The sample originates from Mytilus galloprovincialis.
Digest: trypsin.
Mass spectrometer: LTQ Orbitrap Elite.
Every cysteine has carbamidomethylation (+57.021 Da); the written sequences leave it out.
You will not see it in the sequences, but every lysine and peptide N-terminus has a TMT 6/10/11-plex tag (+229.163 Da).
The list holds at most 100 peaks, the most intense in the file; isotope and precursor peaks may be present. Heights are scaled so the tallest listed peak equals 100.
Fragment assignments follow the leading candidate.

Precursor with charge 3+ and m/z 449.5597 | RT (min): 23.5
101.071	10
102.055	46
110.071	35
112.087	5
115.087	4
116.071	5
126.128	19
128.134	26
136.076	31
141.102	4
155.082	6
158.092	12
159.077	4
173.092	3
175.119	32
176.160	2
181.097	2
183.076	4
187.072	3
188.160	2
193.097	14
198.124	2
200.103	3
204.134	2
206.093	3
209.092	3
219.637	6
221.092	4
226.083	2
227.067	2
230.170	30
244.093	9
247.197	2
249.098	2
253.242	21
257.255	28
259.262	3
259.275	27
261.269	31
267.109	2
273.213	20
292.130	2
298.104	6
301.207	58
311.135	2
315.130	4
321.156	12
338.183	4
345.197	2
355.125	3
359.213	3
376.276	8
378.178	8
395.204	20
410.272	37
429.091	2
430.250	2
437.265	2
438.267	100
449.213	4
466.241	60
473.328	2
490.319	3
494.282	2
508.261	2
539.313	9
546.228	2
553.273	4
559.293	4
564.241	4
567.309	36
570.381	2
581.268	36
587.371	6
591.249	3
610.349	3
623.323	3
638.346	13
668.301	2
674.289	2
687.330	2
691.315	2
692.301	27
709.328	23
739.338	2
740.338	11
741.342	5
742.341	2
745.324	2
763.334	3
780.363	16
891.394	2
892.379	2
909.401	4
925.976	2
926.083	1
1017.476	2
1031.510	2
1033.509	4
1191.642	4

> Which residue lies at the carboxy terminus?
Arginine (R)

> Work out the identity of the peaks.
175.12 = y(1), 338.18 = y(2), 395.20 = y(3), 466.24 = y(4), 581.27 = y(5), 709.33 = y(6), 780.36 = y(7), 909.40 = y(8), 301.21 = b(1), 438.27 = b(2), 219.64 = b(2)^2, 567.31 = b(3), 638.35 = b(4), 158.09 = y(1)-NH3, 321.16 = y(2)-NH3, 378.18 = y(3)-NH3, 564.24 = y(5)-NH3, 691.32 = y(6)-H2O, 692.30 = y(6)-NH3, 763.33 = y(7)-NH3, 891.39 = y(8)-H2O, 892.38 = y(8)-NH3, 273.21 = a(1), 410.27 = a(2), 539.31 = a(3), 610.35 = a(4), 159.08 = internal DA-CO, 187.07 = internal DA, 193.10 = internal GY-CO, 200.10 = internal AQ, 221.09 = internal GY, 244.09 = internal QD, 249.10 = internal HE-H2O, 267.11 = internal HE, 292.13 = internal AGY, 315.13 = internal AQD, 101.07 = imm(Q), 102.06 = imm(E), 110.07 = imm(H), 112.09 = imm(R-NH3), 136.08 = imm(Y), 230.17 = intact tag, 126.13 = tag reporter, 128.13 = tag reporter

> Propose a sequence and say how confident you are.
AHEAQDAGYR
Probability correct: 99%

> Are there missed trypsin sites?
No missed sites.

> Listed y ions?
y1, y2, y3, y4, y5, y6, y7 and y8.

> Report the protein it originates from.
Serine/threonine-protein phosphatase (MGAL_10B038442, A0A8B6EP96), residues 277 to 286.

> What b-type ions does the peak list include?
b1, b2, b3 and b4.